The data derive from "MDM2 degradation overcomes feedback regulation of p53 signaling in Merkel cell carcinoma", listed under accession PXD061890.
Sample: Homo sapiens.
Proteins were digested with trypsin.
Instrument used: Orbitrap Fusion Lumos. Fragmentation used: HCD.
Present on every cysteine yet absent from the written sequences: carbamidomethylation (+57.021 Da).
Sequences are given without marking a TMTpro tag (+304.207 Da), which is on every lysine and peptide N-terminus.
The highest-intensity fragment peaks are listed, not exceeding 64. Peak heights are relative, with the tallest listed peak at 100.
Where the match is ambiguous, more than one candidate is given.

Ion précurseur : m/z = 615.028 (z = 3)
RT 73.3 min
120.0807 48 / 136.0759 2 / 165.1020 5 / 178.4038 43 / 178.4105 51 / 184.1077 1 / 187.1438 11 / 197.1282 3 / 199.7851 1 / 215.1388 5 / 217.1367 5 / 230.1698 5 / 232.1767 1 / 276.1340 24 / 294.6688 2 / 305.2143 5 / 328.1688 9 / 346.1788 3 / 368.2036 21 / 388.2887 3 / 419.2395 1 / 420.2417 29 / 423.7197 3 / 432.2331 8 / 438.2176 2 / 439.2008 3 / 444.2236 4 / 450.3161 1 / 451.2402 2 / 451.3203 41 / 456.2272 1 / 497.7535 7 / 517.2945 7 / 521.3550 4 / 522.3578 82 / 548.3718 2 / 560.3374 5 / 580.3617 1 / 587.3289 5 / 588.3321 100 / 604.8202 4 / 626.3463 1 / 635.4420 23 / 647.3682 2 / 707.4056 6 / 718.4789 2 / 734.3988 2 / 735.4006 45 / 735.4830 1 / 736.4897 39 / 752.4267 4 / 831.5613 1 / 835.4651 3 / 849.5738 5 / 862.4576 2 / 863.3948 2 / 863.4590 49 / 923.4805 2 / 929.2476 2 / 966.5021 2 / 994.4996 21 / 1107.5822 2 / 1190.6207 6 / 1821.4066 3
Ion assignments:
- y1 +K, 451.32
- y2 +A, 522.36
- y3 +I, 635.44
- y4 +T, 736.49
- y5 +I, 849.57
- b1 +D, 420.24
- b2 +P, 517.29
- b3 +A, 588.33
- b4 +F, 735.40
- b5 +Q, 863.46
- b6 +M, 994.50
- b7 +I, 1107.58
- y4-H2O, 718.48
- y5-H2O, 831.56
- b8-H2O, 1190.62
- a3, 560.34
- a4, 707.41
- a5, 835.47
- a6, 966.50
- int IT-CO, 187.14
- int IT-H2O, 197.13
- int IT, 215.14
- int FQ, 276.13
- int MIT-H2O, 328.17
- int MIT, 346.18
- int PAFQ, 444.22
- imm(F), 120.08
- whole tag, 305.21
Peptide matches:
1. DPAFQMITIAK: 0.99
Mods: only the fixed ones | Formula: C72[13C]14H141N15[15N]4O22S | Calculated monoisotopic mass: 1842.0570 Da | Bond coverage: 10 of 10 | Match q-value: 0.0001 | Protein match: Syntaxin-binding protein 4 (STXBP4, Q6ZWJ1) | Order taken from the database: none